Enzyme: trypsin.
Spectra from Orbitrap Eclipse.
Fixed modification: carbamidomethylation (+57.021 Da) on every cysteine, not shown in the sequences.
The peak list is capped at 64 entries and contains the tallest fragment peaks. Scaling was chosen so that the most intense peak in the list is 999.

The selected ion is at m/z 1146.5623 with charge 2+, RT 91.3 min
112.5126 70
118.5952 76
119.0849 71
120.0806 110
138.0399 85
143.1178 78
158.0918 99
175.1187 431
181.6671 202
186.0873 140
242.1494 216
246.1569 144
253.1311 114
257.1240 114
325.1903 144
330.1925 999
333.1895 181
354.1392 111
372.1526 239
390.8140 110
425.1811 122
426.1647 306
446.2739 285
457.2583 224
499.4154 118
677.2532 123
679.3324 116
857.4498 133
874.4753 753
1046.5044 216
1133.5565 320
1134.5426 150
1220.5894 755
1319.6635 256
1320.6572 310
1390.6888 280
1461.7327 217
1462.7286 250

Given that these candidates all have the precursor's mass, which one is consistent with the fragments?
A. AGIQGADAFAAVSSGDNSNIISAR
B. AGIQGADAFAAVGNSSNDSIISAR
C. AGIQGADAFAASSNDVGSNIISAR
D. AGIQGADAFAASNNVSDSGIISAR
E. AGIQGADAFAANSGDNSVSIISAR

The answer is AGIQGADAFAAVSSGDNSNIISAR, option A. The b and y ions that match come to 11 for A, 9 for B, 8 for C, 8 for D and 8 for E.

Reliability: very strong
Fragment annotation:
ion	m/z
immonium F	120.08
y1-NH3	158.09
y1	175.12
internal QG	186.09
b3	242.15
y2	246.16
internal QGA	257.12
y3	333.19
internal QGAD	372.15
y4	446.27
y8-NH3	857.45
y8	874.48
y11	1133.56
y12	1220.59
y13	1319.66
y13+i	1320.66
y14	1390.69
y15	1461.73
y15+i	1462.73